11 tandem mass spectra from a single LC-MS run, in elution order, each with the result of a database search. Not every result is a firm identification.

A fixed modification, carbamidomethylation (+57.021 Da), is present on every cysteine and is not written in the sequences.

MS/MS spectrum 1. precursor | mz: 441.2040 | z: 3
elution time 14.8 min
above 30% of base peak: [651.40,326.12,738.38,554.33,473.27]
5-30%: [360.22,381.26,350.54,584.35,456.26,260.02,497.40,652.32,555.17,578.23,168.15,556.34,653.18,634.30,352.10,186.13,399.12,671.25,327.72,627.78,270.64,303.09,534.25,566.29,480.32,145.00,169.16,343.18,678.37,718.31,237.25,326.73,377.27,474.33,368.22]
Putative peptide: no reliable match
Precursor neutral mass: 1320.590 Da

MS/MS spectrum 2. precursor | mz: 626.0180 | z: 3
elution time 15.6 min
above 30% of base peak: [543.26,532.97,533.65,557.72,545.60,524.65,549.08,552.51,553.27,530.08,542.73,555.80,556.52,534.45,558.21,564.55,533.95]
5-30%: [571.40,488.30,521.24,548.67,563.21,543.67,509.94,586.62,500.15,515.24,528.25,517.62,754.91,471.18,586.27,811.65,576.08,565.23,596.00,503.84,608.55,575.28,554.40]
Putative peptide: not identified
Precursor neutral mass: 1875.032 Da

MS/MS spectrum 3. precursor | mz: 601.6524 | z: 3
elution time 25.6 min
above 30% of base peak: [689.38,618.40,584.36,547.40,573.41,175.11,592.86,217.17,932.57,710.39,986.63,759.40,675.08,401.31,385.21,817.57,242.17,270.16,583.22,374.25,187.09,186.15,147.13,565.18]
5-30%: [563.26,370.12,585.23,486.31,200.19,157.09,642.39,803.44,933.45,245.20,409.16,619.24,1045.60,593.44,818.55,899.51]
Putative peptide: KAALAGMDLDKAAGVTDR
Confidence: confident
Theoretical neutral mass: 1801.9356 Da; Explained intensity: 43%; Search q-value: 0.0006; Precursor neutral mass: 1801.935 Da
Labelled peaks:
ion	m/z
y1-H2O	157.09
y1	175.11
b2	200.19
y5	547.40
b12^2	593.44
y6	618.40
y6 13C	619.24
y13^2	675.08
y7	689.38
y14^2	710.39
y8	817.57
y9	932.57
y9 13C	933.45
b10	986.63
y10	1045.60

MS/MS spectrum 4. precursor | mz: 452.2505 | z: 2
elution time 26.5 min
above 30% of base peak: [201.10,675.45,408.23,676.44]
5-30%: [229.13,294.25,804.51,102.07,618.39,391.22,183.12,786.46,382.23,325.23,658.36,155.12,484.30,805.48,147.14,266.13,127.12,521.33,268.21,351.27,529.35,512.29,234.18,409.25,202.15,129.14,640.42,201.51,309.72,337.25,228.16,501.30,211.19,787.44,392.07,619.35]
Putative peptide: VEGPLNFK
Confidence: confident
Theoretical neutral mass: 902.4862 Da; Explained intensity: 71%; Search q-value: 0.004; Precursor neutral mass: 902.486 Da
Labelled peaks:
ion	m/z
y1-H2O	129.14
y1	147.14
a2	201.10
b2-H2O	211.19
b2	229.13
b3-H2O	268.21
y2	294.25
y5^2	309.72
y3-NH3	391.22
y3-NH3 13C	392.07
y3	408.23
y3 13C	409.25
y4	521.33
y5	618.39
y5 13C	619.35
y6-NH3	658.36
y6	675.45
y6 13C	676.44
y7-H2O	786.46
y7	804.51
y7 13C	805.48

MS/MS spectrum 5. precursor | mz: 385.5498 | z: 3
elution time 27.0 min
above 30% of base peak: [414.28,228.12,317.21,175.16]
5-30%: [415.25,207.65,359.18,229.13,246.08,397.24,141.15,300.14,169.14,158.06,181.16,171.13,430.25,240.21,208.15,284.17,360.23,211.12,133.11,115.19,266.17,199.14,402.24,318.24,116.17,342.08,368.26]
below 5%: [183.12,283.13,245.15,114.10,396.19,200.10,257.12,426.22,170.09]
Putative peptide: LNMAPTIPAAR
Confidence: confident
Theoretical neutral mass: 1153.6278 Da; Explained intensity: 66%; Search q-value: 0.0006; Precursor neutral mass: 1153.628 Da
Labelled peaks:
ion	m/z
y1	175.16
y4^2	207.65
b2-NH3	211.12
b2	228.12
y2	246.08
y3-NH3	300.14
y3	317.21
b3	359.18
b3 13C	360.23
y4-NH3	397.24
y4	414.28
y4 13C	415.25
b4	430.25

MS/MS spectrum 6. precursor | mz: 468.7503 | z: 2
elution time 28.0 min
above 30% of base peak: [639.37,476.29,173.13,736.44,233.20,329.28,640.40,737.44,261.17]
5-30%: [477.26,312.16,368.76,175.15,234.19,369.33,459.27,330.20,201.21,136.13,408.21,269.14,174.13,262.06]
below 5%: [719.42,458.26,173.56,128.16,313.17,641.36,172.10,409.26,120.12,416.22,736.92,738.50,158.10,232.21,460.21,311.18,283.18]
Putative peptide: SLPYFPGR
Confidence: confident
Theoretical neutral mass: 935.4865 Da; Explained intensity: 72%; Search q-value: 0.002; Precursor neutral mass: 935.486 Da
Labelled peaks:
ion	m/z
immonium F	120.12
immonium Y	136.13
y1-NH3	158.10
a2	173.13
y1	175.15
b2	201.21
y2	232.21
y3-H2O	311.18
y3-NH3	312.16
y3	329.28
y6^2	368.76
y4-H2O	458.26
y4-NH3	459.27
y4-NH3 13C	460.21
y4	476.29
y4 13C	477.26
y5	639.37
y5 13C	640.40
y6-NH3	719.42
y6	736.44

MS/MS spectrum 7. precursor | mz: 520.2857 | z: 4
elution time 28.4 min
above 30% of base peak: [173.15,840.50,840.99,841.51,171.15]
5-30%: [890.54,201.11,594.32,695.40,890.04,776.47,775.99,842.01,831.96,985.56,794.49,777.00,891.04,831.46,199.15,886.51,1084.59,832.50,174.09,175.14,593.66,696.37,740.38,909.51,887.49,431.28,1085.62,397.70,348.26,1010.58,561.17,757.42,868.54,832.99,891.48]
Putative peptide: TVVVEAERLATDVTYQKR
Confidence: confident
Theoretical neutral mass: 2077.1168 Da; Explained intensity: 52%; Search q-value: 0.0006; Precursor neutral mass: 2077.114 Da
Labelled peaks:
ion	m/z
a2	173.15
y1	175.14
b2	201.11
y5^2	348.26
y6^2	397.70
y3	431.28
y15^3	593.66
y4	594.32
y5	695.40
y5 13C	696.37
y12^2	740.38
y13^2	775.99
y6	794.49
y14-H2O^2	831.46
y14^2	840.50
y15^2	890.04
y7	909.51
y8	1010.58

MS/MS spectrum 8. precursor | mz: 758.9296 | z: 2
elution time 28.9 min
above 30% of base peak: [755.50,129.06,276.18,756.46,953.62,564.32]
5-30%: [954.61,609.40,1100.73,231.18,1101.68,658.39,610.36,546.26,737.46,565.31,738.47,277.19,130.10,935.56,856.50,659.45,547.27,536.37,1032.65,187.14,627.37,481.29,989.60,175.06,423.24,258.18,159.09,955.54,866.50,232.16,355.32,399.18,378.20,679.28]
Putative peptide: [Acetyl]-VFKFPTPPGTQKK
Confidence: fairly confident
Theoretical neutral mass: 1515.8450 Da; Explained intensity: 64%; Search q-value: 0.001; Precursor neutral mass: 1515.845 Da
Labelled peaks:
ion	m/z
y1-H2O	129.06
y2-NH3	258.18
y7^2	378.20
b3-H2O	399.18
a4	536.37
b4-H2O	546.26
b4	564.32
b4 13C	565.31
y6	658.39
y7-H2O	737.46
y7	755.50
y7 13C	756.46
y8	856.50
y9-H2O	935.56
y9	953.62
y9 13C	954.61
y10	1100.73
y10 13C	1101.68

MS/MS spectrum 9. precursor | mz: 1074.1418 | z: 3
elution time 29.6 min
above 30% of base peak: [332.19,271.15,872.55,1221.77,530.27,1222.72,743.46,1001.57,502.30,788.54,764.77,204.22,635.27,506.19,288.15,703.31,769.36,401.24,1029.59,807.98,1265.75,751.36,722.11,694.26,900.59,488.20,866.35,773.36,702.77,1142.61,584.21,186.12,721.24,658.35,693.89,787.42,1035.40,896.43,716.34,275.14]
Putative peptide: unassigned
Precursor neutral mass: 3219.404 Da

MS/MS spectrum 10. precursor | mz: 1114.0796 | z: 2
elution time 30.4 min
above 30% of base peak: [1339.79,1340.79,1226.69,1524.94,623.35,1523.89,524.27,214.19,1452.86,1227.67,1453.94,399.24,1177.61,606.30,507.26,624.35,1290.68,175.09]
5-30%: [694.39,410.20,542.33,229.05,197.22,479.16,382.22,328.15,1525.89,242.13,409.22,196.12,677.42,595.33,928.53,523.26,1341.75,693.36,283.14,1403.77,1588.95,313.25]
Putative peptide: QIANNVAIIIGQQEEM[Oxidation]NAVR
Confidence: fairly confident
Theoretical neutral mass: 2226.1427 Da; Explained intensity: 41%; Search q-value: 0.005; Precursor neutral mass: 2226.145 Da
Labelled peaks:
ion	m/z
y1	175.09
a2	214.19
b2	242.13
b3	313.25
y3-NH3	328.15
a4	399.24
b4-H2O	409.22
b4-NH3	410.20
b5-H2O	523.26
b5-NH3	524.27
y5	606.30
b6-NH3	623.35
b6-NH3 13C	624.35
b7-H2O	693.36
b7-NH3	694.39
y10	1177.61
y11	1290.68
y12	1403.77

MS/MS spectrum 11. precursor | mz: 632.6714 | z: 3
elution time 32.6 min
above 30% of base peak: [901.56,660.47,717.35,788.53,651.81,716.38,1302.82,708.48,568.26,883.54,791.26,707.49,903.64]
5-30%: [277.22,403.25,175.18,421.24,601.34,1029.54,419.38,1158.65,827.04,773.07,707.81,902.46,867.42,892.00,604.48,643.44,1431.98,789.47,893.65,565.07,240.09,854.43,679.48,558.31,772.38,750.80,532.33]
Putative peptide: LGFFEGSEKLQQLMLR
Confidence: confident
Theoretical neutral mass: 1894.9975 Da; Explained intensity: 50%; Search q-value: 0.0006; Precursor neutral mass: 1894.992 Da
Labelled peaks:
ion	m/z
y1	175.18
y3	419.38
y4	532.33
y11^2	651.81
y5	660.47
y12-H2O^2	707.49
y12^2	716.38
y6	788.53
y6 13C	789.47
y14-H2O^2	854.43
b8	867.42
y15^2	892.00
y7	901.56
y7 13C	902.46
y9	1158.65
y11	1302.82
y12	1431.98

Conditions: Derived from Chlamydomonas reinhardtii. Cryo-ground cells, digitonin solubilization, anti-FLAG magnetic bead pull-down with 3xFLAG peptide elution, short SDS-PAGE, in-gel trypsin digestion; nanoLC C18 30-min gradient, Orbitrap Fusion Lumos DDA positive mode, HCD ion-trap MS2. Conditions of this sample: material: cells; genotype: expressing Venus-3xFLAG-tagged chloroplast protein; treatment: anti-FLAG affinity purification; medium: TP medium, air bubbling, 150 umol photons m-2 s-1 light; extract: FLAG pull-down eluate, in-gel tryptic digest. The proteins were cleaved with trypsin. The instrument used was Orbitrap Fusion Lumos. Fragment masses are of low resolution, good to about 0.5 m/z.